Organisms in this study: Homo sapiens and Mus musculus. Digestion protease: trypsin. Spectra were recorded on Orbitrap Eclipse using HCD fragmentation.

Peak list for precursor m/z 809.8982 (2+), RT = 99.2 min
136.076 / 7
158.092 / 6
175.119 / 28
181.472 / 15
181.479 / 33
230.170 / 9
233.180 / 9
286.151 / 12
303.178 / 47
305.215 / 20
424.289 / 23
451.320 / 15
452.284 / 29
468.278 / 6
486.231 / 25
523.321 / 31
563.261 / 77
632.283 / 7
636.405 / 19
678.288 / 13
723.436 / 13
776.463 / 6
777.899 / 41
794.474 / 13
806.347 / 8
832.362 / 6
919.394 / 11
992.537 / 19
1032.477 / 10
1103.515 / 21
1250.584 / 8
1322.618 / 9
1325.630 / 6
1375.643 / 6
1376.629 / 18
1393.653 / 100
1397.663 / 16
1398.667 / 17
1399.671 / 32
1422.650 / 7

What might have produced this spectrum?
{"(+304.21)-FALSAM(+15.99)DMEQR": "very high"}

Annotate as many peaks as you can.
[(175.119, "y1"), (303.178, "y2"), (563.261, "y4"), (678.288, "y5"), (452.284, "b1"), (523.321, "b2"), (636.405, "b3"), (723.436, "b4"), (794.474, "b5"), (158.092, "y1-NH3"), (286.151, "y2-NH3"), (832.362, "y7-CH4SO"), (919.394, "y8-CH4SO"), (1032.477, "y9-CH4SO"), (1103.515, "y10-CH4SO"), (776.463, "b5-H2O"), (992.537, "b7-CH4SO"), (424.289, "a1"), (777.899, "precursor-CH4SO 2+"), (305.215, "intact tag")]

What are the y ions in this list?
y1, y2, y4 and y5.

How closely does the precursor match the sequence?
Calculated m/z 809.8981 implies an error of +0.2 ppm.

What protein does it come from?
Glutaminase kidney isoform, mitochondrial (GLS, O94925, Homo sapiens), residues 572 to 582; the same sequence is also encoded elsewhere (other genes: 1).

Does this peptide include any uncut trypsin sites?
No missed cleavages.